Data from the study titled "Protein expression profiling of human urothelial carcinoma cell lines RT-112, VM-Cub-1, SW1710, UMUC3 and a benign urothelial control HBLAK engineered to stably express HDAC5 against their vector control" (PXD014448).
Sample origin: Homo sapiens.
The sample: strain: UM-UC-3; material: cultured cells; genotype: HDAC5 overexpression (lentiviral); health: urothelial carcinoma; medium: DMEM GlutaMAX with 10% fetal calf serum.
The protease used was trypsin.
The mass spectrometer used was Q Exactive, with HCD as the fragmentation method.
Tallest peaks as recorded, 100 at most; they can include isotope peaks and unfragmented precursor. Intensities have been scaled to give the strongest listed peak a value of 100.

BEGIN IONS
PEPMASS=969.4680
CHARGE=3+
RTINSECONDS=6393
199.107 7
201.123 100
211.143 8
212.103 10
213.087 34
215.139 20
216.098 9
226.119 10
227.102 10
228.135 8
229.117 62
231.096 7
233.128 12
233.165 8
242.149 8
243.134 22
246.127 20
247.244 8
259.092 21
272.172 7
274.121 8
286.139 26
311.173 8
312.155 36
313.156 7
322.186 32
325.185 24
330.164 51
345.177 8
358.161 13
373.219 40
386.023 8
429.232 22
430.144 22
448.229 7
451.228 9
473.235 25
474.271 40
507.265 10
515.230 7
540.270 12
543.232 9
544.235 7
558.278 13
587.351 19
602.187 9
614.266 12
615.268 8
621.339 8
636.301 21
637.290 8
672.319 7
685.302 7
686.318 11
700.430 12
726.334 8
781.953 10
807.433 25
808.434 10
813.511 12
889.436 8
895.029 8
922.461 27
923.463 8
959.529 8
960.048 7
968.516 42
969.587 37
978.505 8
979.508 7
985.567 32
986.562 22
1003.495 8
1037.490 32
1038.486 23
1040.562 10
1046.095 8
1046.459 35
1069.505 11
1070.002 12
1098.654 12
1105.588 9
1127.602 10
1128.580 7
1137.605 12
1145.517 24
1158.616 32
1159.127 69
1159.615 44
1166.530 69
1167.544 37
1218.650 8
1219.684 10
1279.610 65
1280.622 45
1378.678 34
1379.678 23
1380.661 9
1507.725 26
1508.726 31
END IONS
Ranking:
* [+57.0215]-SSLQYSSPAPDGC[+57.0215]GDQTLGDLLLTPTR [40%]
* something else [60%]
Precursor neutral mass: 2905.382 Da
Identified fragments: b3 = 345.177; y3 = 373.219; b4 = 473.235; y4 = 474.271; y5 = 587.351; b5 = 636.301; y6 = 700.430; y9 = 985.567; y9 isotope = 986.562; y10 = 1098.654